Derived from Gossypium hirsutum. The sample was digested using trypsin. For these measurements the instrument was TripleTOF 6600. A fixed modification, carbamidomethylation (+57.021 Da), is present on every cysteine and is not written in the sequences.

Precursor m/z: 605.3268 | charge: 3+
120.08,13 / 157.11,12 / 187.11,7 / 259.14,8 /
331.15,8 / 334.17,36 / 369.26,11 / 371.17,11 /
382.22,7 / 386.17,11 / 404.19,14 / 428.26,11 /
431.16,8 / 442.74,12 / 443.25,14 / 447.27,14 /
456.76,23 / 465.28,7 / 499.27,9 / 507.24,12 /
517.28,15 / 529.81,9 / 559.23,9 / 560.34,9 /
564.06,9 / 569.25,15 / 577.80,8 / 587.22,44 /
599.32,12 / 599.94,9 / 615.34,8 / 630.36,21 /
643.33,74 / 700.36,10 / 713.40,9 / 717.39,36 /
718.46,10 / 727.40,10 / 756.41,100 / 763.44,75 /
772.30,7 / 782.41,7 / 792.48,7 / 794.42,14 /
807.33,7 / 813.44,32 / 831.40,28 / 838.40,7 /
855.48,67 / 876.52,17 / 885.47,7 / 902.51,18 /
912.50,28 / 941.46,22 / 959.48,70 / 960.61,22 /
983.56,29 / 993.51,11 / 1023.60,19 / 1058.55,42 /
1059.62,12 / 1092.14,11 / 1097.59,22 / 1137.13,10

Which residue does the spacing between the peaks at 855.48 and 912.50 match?
Peak-to-peak difference 57.02; matches glycine (G), residue mass 57.02.

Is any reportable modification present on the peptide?
No, none to report.

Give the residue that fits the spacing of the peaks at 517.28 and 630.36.
A residue mass of 113.08, that of leucine or isoleucine (L/I), matches the observed gap of 113.08.

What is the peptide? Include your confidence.
1. NRPQFLVGANSLLHTF - 0.99

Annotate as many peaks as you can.
120.08 imm. F
259.14 y4^2
404.19 y3
456.76 b8^2
499.27 y4-H2O
517.28 y4
599.32 p-H2O^3
615.34 a5
630.36 y5
643.33 b5
717.39 y6
756.41 b6
813.44 y7-H2O
855.48 b7
912.50 b8
959.48 y9
983.56 b9
1058.55 y10
1097.59 b10

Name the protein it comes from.
Vicilin-like seed storage protein At2g28490 (LOC107954241, A0A1U8P4G8), residues 459 to 474; number of other genes with the same peptide: 1.